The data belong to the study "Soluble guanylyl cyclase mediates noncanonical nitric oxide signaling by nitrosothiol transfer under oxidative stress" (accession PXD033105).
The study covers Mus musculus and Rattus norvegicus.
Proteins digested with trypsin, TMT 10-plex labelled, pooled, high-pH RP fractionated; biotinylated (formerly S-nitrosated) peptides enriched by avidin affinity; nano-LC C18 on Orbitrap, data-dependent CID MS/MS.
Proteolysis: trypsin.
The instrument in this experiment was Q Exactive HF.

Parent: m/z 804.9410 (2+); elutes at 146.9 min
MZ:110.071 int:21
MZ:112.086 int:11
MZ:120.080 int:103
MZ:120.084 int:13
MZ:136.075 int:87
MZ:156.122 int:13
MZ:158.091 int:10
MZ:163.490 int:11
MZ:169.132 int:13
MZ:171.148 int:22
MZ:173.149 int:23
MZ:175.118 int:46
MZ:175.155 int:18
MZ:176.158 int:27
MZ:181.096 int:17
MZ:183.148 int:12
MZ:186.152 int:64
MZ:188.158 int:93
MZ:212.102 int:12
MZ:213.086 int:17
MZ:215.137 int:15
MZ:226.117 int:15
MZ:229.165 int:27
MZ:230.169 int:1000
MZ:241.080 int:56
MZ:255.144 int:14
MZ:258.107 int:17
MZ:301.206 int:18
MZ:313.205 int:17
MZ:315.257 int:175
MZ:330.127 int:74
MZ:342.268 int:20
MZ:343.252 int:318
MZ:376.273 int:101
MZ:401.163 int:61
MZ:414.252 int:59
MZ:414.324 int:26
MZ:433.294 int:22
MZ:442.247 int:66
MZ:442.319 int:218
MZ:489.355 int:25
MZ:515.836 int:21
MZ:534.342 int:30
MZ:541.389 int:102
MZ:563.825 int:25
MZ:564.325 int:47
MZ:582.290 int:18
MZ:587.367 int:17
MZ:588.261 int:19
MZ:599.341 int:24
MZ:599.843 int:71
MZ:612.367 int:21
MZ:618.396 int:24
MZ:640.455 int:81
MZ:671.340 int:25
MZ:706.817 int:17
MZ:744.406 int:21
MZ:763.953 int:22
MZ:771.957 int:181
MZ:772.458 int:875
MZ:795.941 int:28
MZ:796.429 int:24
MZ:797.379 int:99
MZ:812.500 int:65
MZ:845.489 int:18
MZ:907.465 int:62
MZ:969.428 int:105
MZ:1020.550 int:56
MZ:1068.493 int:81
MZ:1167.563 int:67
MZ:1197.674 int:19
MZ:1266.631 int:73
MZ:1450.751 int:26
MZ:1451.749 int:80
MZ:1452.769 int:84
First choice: (tmt)-IVVVGDSQC(mmts)GK(tmt) 0.99
Molecular formula: C63[13C]8H123N15[15N]2O20S2
Precursor mass error: -6.6 ppm
Intensity explained: 47%
Observed mass: 1607.867 Da
Peak annotations:
y1: 376.27
y2: 433.29
y3: 582.29
y5: 797.38
y7: 969.43
y8: 1068.49
y9: 1167.56
y10: 1266.63
b1: 343.25
b2: 442.32
b3: 541.39
b4: 640.46
b6: 812.50
a1: 315.26
a2: 414.32
prec-H2O++: 795.94
prec-NH3++: 796.43
whole tag: 230.17